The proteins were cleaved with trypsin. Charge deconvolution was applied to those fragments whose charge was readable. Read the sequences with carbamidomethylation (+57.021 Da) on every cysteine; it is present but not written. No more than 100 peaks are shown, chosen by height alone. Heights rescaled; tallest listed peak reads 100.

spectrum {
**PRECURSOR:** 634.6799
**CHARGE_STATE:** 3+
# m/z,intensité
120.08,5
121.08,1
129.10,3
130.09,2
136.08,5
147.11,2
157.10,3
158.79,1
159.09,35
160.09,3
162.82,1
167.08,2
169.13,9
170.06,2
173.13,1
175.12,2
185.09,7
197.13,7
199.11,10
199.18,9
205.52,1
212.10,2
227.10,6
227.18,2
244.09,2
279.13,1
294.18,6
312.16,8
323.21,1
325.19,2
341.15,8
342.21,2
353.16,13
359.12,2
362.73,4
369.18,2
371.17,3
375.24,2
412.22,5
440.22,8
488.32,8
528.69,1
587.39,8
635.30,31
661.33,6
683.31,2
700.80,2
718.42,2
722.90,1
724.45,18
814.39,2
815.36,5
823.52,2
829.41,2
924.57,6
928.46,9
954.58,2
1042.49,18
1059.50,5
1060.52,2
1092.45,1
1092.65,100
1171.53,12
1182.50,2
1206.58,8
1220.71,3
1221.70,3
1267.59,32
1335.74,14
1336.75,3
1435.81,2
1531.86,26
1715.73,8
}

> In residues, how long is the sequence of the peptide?
It contains 18 residues.

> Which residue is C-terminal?
Arginine [R].

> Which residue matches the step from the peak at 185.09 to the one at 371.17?
They sit 186.08 apart, and that matches tryptophan (W) (residue mass 186.08).

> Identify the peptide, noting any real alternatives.
1) PSWPVDGAPATVHVLSLR | near certain

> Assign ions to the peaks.
157.10  a2
159.09  imm W
160.09  imm W isotope
167.08  b2-H2O
169.13  int. PV-CO
175.12  y1
185.09  b2
197.13  int. PV
244.09  int. DGA
312.16  int. PVD
341.15  int. DGAP
353.16  b3-H2O
362.73  y6 2+
369.18  int. PVDG
371.17  b3
375.24  y3
440.22  int. PVDGA
488.32  y4
587.39  y5
724.45  y6
823.52  y7
924.57  y8
1092.65  y10
1220.71  y12
1335.74  y13
1531.86  y15

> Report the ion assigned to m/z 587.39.
m/z 587.39 corresponds to y5, i.e. the last 5 residues (VLSLR), charge 1+.

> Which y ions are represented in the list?
y1, y3, y4, y5, y6, y7, y8, y10, y12, y13 and y15.

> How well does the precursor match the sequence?
Against the calculated m/z of 634.6793, the error is +1.0 ppm.